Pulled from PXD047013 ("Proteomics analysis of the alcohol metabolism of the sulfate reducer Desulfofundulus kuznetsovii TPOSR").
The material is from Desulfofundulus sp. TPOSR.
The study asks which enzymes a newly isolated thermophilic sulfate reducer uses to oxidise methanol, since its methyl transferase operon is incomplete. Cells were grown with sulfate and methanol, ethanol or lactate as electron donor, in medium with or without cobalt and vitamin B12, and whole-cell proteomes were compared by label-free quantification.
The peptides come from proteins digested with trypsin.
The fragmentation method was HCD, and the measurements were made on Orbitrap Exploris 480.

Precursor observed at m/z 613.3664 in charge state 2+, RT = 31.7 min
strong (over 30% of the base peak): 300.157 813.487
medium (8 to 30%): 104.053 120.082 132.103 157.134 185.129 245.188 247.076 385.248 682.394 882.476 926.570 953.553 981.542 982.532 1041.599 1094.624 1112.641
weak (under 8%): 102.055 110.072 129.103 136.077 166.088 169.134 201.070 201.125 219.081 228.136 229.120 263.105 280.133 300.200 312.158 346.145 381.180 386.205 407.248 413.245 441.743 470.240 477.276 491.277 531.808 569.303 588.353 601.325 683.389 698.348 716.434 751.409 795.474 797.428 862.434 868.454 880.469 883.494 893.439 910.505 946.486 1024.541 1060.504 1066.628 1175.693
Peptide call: LADLPSREVLL (prob. 0.99)
Modifications: none | Formula: C55H96N14O17 | Calculated monoisotopic mass: 1224.7078 Da | Bonds covered: 8 of 10 | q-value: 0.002 | Protein: Large ribosomal subunit protein uL10 (rplJ, A0A1M6LZF4) | Precursor neutral mass: 1224.718 Da | Termini: one end was not made by the enzyme
Peak identities: [(102.055, "immonium E"), (132.103, "y1"), (157.134, "a2"), (185.129, "b2"), (201.125, "int. DL-CO"), (229.120, "int. DL"), (245.188, "y2"), (300.157, "b3"), (385.248, "a4"), (407.248, "y7++"), (413.245, "b4"), (441.743, "b8++"), (470.240, "int. PSRE"), (491.277, "b9++"), (569.303, "int. PSREV"), (682.394, "int. PSREVL"), (716.434, "y6"), (795.474, "y7-H2O"), (813.487, "y7"), (882.476, "b8"), (926.570, "y8"), (953.553, "a9"), (981.542, "b9"), (1041.599, "y9"), (1066.628, "a10"), (1094.624, "b10"), (1112.641, "y10")]